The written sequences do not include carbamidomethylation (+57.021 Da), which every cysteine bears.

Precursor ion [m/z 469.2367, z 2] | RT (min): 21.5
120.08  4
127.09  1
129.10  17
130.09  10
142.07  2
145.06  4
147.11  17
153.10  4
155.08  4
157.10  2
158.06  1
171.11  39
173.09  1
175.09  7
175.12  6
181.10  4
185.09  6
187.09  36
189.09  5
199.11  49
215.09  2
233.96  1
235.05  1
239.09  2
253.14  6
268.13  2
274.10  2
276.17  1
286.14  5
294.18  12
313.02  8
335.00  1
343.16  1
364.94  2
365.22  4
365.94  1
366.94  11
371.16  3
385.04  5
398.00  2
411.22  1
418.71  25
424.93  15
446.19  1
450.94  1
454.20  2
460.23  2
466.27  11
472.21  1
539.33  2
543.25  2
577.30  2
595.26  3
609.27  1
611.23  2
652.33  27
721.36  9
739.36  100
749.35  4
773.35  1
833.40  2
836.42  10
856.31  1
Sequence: TPSGETAFK (very strong, 99%)
Mods: none | Calculated monoisotopic mass: 936.4553 Da | Protein's organism: Homo sapiens | Precursor neutral mass: 936.459 Da | Residues whose order the peaks leave open: none
Matched peaks:
  120.08 immonium F
  129.10 y1-H2O
  130.09 y1-NH3
  145.06 int. SG
  147.11 y1
  155.08 int. TA-H2O
  157.10 int. PS-CO
  171.11 a2
  173.09 int. TA
  181.10 b2-H2O
  185.09 int. PS
  199.11 b2
  268.13 b3-H2O
  274.10 int. SGE
  276.17 y2-H2O
  286.14 b3
  294.18 y2
  343.16 b4
  365.22 y3
  371.16 int. PSGE
  418.71 y8++
  454.20 b5-H2O
  460.23 parent-H2O++
  466.27 y4
  472.21 b5
  543.25 int. PSGETA
  577.30 y5-H2O
  652.33 y6
  721.36 y7-H2O
  739.36 y7
  773.35 b8-H2O
  836.42 y8

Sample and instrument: Sample origin: Homo sapiens. Fragmentation | HCD.